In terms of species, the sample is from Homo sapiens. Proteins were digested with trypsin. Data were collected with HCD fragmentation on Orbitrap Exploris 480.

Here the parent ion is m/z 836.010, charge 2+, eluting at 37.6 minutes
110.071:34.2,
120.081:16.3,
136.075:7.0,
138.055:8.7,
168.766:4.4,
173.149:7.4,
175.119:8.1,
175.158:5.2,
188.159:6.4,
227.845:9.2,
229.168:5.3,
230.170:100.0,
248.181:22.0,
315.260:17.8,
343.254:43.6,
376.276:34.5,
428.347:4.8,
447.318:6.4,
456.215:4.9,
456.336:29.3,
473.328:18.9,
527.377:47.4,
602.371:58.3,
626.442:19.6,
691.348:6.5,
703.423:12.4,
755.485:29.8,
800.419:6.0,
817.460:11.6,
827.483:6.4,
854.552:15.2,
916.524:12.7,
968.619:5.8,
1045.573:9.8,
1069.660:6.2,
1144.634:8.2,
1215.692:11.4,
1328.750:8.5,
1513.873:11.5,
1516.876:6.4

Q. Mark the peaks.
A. y1 = 376.276 | y3 = 602.371 | y4 = 703.423 | y5 = 817.460 | y6 = 916.524 | y7 = 1045.573 | y8 = 1144.634 | y9 = 1215.692 | y10 = 1328.750 | b1 = 343.254 | b2 = 456.336 | b3 = 527.377 | b4 = 626.442 | b5 = 755.485 | b6 = 854.552 | b8 = 1069.660 | y5-NH3 = 800.419 | a1 = 315.260 | a2 = 428.347 | parent-NH3^2+ = 827.483 | cleaved tag = 230.170

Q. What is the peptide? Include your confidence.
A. (+229.16)-LLAVEVNTPEK(+229.16), probability 99%